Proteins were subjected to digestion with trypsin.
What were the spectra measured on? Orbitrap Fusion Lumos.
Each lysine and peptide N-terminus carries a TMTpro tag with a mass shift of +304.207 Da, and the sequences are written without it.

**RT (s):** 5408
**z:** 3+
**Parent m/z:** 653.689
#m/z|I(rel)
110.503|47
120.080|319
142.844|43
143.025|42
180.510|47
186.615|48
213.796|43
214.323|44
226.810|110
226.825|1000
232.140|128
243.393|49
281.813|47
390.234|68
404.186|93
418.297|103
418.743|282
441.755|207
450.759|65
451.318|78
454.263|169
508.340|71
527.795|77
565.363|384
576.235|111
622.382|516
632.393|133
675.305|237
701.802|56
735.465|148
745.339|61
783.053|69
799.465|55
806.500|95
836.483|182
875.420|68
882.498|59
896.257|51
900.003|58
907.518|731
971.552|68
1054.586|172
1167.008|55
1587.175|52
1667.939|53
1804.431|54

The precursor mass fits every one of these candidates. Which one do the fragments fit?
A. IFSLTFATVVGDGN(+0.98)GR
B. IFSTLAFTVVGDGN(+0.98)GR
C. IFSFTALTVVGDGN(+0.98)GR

C; IFSFTALTVVGDGN(+0.98)GR. Count the b and y ions that match: 7 for A, 7 for B and 9 for C.

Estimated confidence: probable
Matched peaks:
- 120.080: Imm-F
- 232.140: y2+
- 404.186: y4+
- 418.297: b1+
- 565.363: b2+
- 576.235: y6+
- 675.305: y7+
- 799.465: b4+
- 875.420: y9+
- 882.498: b5-H2O+
- 971.552: b6+